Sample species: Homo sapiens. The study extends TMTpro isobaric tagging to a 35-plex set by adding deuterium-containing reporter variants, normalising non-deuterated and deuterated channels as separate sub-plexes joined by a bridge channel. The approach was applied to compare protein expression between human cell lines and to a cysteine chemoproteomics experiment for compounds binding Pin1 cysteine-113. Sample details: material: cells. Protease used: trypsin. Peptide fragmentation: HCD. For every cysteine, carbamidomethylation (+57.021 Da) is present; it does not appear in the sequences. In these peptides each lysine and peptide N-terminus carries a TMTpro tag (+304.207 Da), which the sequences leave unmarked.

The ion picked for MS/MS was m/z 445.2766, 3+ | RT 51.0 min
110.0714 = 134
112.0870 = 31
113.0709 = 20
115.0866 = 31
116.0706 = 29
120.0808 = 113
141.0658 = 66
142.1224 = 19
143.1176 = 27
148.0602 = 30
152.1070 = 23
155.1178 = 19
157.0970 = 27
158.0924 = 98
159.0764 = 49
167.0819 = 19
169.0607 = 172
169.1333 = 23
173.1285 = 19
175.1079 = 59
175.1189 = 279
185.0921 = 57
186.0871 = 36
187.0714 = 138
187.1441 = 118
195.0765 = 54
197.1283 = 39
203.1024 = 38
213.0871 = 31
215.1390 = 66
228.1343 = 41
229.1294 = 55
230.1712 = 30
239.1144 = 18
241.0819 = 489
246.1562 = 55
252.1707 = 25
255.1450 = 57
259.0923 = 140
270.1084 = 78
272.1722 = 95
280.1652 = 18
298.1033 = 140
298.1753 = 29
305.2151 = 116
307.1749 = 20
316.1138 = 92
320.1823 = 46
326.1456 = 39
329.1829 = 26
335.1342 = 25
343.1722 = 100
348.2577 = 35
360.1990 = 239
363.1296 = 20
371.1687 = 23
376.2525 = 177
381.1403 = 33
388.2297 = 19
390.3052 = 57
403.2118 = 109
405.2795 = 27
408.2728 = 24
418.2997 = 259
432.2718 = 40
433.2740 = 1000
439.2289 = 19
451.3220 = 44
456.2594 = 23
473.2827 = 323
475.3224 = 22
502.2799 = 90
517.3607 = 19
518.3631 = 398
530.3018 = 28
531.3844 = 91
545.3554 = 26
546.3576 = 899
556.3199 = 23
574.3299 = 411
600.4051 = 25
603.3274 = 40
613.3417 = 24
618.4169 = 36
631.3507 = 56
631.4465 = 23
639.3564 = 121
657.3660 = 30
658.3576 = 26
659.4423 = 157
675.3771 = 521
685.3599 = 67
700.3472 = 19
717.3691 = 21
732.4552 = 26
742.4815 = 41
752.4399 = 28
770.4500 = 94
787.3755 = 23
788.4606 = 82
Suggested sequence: AGILTTLNAR
Posterior probability: 99%
Chemical formula: C52[13C]7H105N15[15N]2O17; Theoretical neutral mass: 1332.8050 Da; Backbone bonds with an ion: 9 of 9; Source protein: DNA replication licensing factor MCM7 (MCM7, P33993); Residues: 472-481; Order not shown by the fragments: none
Marked peaks: imm R-NH3 112.0870 | y1-NH3 158.0924 | internal-TT-CO 175.1079 | y1 175.1189 | internal-TT-H2O 185.0921 | internal-NA 186.0871 | internal-LT-CO 187.1441 | internal-LT-H2O 197.1283 | internal-TT 203.1024 | internal-LT 215.1390 | internal-LN 228.1343 | y2-NH3 229.1294 | y2 246.1562 | cleaved tag 305.2151 | internal-TLN 329.1829 | y3-NH3 343.1722 | a1 348.2577 | y3 360.1990 | b1 376.2525 | a2 405.2795 | b2 433.2740 | y4-NH3 456.2594 | y4 473.2827 | a3 518.3631 | b3 546.3576 | y5-H2O 556.3199 | y5 574.3299 | a4 631.4465 | y6-H2O 657.3660 | y6-NH3 658.3576 | b4 659.4423 | y6 675.3771 | b5-H2O 742.4815 | y7-H2O 770.4500 | y7 788.4606